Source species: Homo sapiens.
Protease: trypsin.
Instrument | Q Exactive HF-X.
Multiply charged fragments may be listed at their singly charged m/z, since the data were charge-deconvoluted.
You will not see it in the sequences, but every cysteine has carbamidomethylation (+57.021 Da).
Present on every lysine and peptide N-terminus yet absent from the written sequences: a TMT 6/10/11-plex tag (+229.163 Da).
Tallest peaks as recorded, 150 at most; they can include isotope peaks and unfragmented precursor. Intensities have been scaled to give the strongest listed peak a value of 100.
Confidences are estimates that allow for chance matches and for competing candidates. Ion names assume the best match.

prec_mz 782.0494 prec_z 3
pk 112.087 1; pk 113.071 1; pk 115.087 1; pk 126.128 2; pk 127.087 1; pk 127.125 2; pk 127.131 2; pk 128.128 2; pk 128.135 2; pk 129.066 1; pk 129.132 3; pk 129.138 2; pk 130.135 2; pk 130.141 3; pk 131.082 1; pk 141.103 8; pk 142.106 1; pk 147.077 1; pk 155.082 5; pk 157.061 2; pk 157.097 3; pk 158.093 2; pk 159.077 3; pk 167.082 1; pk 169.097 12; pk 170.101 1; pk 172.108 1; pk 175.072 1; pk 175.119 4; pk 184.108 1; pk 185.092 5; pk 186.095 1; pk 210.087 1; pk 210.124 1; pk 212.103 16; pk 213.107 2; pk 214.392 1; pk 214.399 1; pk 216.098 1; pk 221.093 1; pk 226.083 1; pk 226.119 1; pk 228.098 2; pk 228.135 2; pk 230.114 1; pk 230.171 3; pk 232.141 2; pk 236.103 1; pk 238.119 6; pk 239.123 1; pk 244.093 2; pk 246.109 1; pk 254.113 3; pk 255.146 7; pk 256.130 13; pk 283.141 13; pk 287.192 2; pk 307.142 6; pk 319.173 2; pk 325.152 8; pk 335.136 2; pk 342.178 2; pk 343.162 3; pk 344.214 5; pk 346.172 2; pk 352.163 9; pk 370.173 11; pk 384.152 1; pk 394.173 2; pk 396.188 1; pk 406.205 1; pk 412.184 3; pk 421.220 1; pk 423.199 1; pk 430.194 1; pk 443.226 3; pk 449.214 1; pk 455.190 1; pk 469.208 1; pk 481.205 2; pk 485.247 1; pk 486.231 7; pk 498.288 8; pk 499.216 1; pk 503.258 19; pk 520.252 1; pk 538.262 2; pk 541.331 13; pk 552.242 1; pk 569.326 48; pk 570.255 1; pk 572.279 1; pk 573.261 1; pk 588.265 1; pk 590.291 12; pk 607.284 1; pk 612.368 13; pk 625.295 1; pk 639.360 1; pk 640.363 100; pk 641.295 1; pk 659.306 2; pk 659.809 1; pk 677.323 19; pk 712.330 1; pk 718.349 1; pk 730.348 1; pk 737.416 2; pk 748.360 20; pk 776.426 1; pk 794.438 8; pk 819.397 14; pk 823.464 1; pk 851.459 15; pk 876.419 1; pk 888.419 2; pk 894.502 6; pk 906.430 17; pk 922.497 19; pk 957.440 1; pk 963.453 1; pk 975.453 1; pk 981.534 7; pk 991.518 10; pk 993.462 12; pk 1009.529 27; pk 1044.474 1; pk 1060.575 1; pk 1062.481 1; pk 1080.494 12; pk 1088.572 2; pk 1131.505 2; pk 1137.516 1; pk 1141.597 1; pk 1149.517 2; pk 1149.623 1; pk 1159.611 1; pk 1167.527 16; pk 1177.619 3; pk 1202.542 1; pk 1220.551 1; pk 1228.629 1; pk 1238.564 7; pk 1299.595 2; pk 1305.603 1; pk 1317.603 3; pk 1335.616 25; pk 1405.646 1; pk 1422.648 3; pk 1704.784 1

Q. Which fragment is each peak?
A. imm R-NH3 112.087, reporter 126.128, GP-CO internal 127.087, reporter 127.125, reporter 127.131, reporter 128.128, reporter 128.135, GA internal 129.066, reporter 129.132, reporter 129.138, reporter 130.135, reporter 130.141, AS-CO internal 131.082, AP-CO internal 141.103, AP-CO internal iso1 142.106, SS-CO internal 147.077, GP internal 155.082, SS-H2O internal 157.061, SP-CO internal 157.097, y1-NH3 158.093, AS internal 159.077, SP-H2O internal 167.082, AP internal 169.097, AP internal iso1 170.101, SS internal 175.072, y1 175.119, SP internal 185.092, SP internal iso1 186.095, GPG internal 212.103, GPG internal iso1 213.107, GAS internal 216.098, PGA internal 226.119, ASS-H2O internal 228.098, SAA internal 230.114, intact tag 230.171, y2 232.141, ASP-H2O internal 238.119, ASP-H2O internal iso1 239.123, ASS internal 246.109, ASP internal 256.130, GPGA internal 283.141, b1 287.192, y3 319.173, SPAS internal 343.162, b2 344.214, PGGAS internal 370.173, y4 406.205, PASSS internal 430.194, y5-H2O 485.247, y5-NH3 486.231, b4 498.288, y5 503.258, a5 541.331, b5 569.326, y6-H2O 572.279, y6-NH3 573.261, y6 590.291, a6 612.368, b6 640.363, y7-H2O 659.306, y7 677.323, y8-H2O 730.348, b7 737.416, y8 748.360, b8-H2O 776.426, b8 794.438, y9 819.397, a9 823.464, b9 851.459, y21++ 888.419, a10 894.502, y10 906.430, b10 922.497, y11-H2O 975.453, a11 981.534, b11-H2O 991.518, y11 993.462, b11 1009.529, y12-H2O 1062.481, y12 1080.494, b12-H2O 1088.572, y13-H2O 1149.517, a13 1149.623, b13-H2O 1159.611, y13 1167.527, b13 1177.619, y14-H2O 1220.551, y14 1238.564, y15-H2O 1317.603, y15 1335.616, y16 1422.648, y20 1704.784

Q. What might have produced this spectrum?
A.
1) GGPGAAPGGASPASSSSAASSPSSGR | 99%

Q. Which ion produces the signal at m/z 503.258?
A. m/z: 503.258 | Ion: y5 | Description: the last 5 residues (PSSGR), charge 1+